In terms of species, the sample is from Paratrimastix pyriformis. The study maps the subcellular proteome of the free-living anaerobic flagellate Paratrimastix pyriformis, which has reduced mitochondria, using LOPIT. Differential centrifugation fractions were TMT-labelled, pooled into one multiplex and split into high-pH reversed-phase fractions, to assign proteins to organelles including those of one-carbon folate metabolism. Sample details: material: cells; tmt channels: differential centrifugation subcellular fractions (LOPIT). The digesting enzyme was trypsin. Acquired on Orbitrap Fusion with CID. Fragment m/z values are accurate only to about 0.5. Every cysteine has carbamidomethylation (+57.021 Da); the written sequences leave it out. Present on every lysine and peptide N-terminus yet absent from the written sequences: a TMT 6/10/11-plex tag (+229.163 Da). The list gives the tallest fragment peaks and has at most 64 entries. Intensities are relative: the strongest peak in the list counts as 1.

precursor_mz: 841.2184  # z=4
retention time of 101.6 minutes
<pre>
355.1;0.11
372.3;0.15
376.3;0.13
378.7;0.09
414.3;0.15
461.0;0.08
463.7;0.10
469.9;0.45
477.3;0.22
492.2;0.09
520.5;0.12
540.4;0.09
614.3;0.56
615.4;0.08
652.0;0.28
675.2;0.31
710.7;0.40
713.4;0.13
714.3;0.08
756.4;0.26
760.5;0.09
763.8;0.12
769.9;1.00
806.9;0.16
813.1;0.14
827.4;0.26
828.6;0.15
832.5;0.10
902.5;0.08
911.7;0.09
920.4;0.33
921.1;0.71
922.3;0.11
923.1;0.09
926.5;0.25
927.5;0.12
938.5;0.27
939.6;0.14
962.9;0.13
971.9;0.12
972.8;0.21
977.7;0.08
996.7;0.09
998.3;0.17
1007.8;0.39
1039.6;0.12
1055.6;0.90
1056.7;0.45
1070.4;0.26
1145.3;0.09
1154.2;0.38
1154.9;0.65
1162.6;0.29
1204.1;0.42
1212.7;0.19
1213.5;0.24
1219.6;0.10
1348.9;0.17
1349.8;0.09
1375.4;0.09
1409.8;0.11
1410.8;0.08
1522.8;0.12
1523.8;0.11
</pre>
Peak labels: y1 = 376.3, y2 = 477.3, y3 = 614.3, y4 = 713.4, y6 = 938.5, y6^2 = 469.9, y7 = 1039.6, y7^2 = 520.5, y10 = 1348.9, y10^2 = 675.2, y11^2 = 710.7, y15^2 = 920.4, y16^3 = 652.0, y18^2 = 1070.4, y20^2 = 1154.2, y20^3 = 769.9, y21^3 = 813.1, b2 = 372.3, b4 = 540.4, b6 = 756.4, b7 = 827.4, b7^2 = 414.3, b8 = 926.5, b9 = 1055.6, b13 = 1409.8, b14 = 1522.8, b18^2 = 971.9, b19^2 = 1007.8, b22^2 = 1162.6, b23^2 = 1212.7, y6-H2O^2 = 461.0, y15-H2O^2 = 911.7, y3 isotope = 615.4, y4 isotope = 714.3, b8 isotope = 927.5, y6 isotope = 939.6, b9 isotope = 1056.7, y10 isotope = 1349.8, b13 isotope = 1410.8, b14 isotope = 1523.8
Peptide: AAPATDAVEPAGELPSHVAPLVTPQVHTK
Match confidence: almost certain, 99%
Modified residues: only the fixed ones | Error: -0.1 ppm | Share of listed intensity explained: 70% | Protein: leucine--tRNA ligase (PAPYR_1880, A0ABQ8URH5) | Protein's organism: Paratrimastix pyriformis | Observed mass: 3360.844 Da | Order not shown by the fragments: A1-A2, P3-A4, T5-D6, P10-A11, G12-E13, P15-V18, P20-V22, P24-Q25